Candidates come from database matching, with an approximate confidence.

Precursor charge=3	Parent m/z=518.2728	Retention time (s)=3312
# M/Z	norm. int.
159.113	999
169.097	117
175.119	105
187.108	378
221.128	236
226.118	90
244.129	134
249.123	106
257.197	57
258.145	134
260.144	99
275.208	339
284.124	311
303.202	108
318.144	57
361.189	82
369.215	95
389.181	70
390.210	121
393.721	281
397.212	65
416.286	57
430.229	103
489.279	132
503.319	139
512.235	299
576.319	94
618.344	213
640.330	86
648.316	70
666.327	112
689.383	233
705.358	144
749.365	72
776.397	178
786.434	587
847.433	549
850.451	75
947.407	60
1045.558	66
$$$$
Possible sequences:
- MKTFSATPADIDKK - 99%
Molecular formula: C68H113N17O22S | Monoisotopic mass: 1551.7967 Da | Cleavages seen: 9 of 13 | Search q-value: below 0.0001 | Source protein: Large ribosomal subunit protein uL13 (rplM, Q5LSS5) | Protein positions: 1-14 | Neutral mass: 1551.797 Da
Labelled peaks: 187.11 is y3-NH3++; 257.20 is y2-H2O; 260.14 is b2; 275.21 is y2; 284.12 is int PAD; 361.19 is b3; 393.72 is y7++; 503.32 is y4; 512.24 is int PADID; 618.34 is y5; 640.33 is int PADIDK; 648.32 is b6-H2O; 666.33 is b6; 689.38 is y6; 749.37 is b7-H2O; 786.43 is y7; 1045.56 is y10

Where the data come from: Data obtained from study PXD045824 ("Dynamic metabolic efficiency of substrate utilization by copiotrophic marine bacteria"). Species listed for the study: Alteromonas macleodii and Ruegeria pomeroyi DSS-3. Sample details: strain: DSS-3; material: cells; medium: acetate. The proteins underwent trypsin digestion. Measured on Orbitrap Fusion.